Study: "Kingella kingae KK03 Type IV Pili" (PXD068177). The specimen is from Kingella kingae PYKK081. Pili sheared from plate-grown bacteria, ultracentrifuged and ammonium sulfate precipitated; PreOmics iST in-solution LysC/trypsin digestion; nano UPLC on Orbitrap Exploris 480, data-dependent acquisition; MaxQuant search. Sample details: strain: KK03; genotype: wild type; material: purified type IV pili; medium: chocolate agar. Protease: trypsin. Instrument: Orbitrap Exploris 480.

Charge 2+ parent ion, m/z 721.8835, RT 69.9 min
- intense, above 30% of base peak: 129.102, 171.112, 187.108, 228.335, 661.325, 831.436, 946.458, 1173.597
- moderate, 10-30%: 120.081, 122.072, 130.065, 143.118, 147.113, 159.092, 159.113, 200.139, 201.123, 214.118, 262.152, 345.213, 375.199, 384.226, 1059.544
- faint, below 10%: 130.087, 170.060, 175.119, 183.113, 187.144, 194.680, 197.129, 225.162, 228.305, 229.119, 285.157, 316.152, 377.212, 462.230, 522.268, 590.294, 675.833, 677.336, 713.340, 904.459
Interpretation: VAVNIDGLAQAESR
Estimated probability: 0.99
Molecular formula: C60H103N19O22; Matched intensity: 49%; Cleavages seen: 10 of 13; Species: Kingella kingae
Fragment assignments: 143.12 is a2; 171.11 is b2; 175.12 is y1; 201.12 is int(ID-28); 214.12 is int(VN); 229.12 is int(ID); 262.15 is y2; 285.16 is int(AVN); 384.23 is b4; 462.23 is y4; 590.29 is y5; 661.33 is y6; 831.44 is y8; 946.46 is y9; 1059.54 is y10; 1173.60 is y11